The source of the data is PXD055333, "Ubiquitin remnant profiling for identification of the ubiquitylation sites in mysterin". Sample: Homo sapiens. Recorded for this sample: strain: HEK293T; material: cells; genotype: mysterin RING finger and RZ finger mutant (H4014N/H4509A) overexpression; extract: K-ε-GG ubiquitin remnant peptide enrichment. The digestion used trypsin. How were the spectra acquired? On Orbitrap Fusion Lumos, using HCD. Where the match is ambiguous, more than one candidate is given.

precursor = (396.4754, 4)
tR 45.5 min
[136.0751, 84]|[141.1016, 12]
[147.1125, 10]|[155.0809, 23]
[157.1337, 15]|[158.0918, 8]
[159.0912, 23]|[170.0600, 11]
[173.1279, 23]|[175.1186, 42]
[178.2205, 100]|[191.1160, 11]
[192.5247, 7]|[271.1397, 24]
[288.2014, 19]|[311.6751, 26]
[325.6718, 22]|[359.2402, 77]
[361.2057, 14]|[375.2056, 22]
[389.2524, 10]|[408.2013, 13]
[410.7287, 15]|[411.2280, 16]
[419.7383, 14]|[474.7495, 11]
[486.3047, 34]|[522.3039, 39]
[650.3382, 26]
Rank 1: VK[+114.0429]GGGHVAQIYAIR
Estimated probability: 99%
Monoisotopic mass: 1581.8740 Da | Cleavages seen: 8 of 13 | From protein: Small ribosomal subunit protein uS9 (RPS16, P62249) | Protein's organism: Homo sapiens | Precursor neutral mass: 1581.872 Da | Order taken from the database: V1-H6
Fragment assignments: y1 at 175.1186; y2 at 288.2014; y3 at 359.2402; y4 at 522.3039; b6 at 650.3382; b6 2+ at 325.6718; b7 2+ at 375.2056; b8 2+ at 410.7287; b9 2+ at 474.7495; y1-NH3 at 158.0918; b3-H2O 2+ at 191.1160; Imm-Y at 136.0751